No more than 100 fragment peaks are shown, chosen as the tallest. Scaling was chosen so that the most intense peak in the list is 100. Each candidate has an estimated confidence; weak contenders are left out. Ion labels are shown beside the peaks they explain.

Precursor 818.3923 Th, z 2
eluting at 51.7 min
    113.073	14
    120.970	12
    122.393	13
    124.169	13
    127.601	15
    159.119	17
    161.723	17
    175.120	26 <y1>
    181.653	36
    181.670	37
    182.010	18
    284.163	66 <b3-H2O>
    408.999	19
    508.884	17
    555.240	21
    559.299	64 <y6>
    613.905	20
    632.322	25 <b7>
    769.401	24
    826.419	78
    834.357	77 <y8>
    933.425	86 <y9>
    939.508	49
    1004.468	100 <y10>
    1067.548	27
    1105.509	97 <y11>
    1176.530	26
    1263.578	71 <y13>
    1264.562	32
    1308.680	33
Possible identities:
* STLASATAVC(cam)DAGAGQR | almost certain, 99%
Chemical formula: C64H110N22O26S | Calculated monoisotopic mass: 1634.7682 Da | Explained intensity: 53% | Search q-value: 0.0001 | Source protein: Protein Rv2184c (Rv2184c, O53518) | Observed mass: 1634.770 Da | Order taken from the database: S1-A4, S5-A6, C10-D11, A12-Q16

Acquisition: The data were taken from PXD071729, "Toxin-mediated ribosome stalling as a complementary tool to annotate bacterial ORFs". The biological source of the sample is Mycobacterium tuberculosis H37Rv. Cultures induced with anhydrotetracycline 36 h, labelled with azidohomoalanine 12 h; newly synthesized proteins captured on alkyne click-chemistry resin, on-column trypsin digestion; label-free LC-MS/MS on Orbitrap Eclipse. Proteins were cut into peptides with trypsin. Mass spectrometer: Orbitrap Eclipse.